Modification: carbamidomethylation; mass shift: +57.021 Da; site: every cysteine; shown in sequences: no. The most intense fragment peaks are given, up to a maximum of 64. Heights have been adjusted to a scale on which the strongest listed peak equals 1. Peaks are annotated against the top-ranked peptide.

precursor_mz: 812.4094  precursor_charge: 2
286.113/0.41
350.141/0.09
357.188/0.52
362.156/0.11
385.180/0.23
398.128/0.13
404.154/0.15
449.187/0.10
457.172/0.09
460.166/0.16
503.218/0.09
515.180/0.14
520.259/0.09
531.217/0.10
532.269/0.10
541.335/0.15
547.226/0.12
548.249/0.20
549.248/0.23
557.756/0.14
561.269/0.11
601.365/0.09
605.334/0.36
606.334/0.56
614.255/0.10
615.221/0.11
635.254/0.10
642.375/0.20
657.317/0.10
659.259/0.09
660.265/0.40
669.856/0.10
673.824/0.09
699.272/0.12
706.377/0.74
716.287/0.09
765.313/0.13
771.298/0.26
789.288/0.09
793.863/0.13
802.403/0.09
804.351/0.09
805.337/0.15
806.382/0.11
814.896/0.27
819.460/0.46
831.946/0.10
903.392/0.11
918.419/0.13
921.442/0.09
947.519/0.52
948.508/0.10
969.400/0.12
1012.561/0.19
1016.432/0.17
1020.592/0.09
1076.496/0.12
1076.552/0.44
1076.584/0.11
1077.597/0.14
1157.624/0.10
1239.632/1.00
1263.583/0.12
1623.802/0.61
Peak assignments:
mz,ion
286.113,b3
357.188,a4
385.180,b4
531.217,b5-NH3
541.335,y5-CH4SO
548.249,b5
605.334,y5
642.375,y6-CH4SO
660.265,b6-NH3
669.856,y12^2
706.377,y6
716.287,b7-H2O
805.337,b8
819.460,y7
918.419,b9
947.519,y9
1012.561,y10-CH4SO
1076.552,y10
1239.632,y11
1263.583,b12
1623.802,prec
Top candidate: GNNVYEGAITPM[+15.9949]TLK [high]
Error: +4.2 ppm
Protein: Membrane alanine aminopeptidase (CCNA_01202, A0A0H3C5Y0)
Residues: 755-769
Neutral mass: 1622.804 Da
Residues whose order the peaks leave open: G1-N3, G7-A8, P11-M12, T13-K15

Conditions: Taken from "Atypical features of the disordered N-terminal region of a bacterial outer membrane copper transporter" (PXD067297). This one is from Caulobacter vibrioides NA1000. Proteolytic enzyme: trypsin. The measurements were made on timsTOF Pro.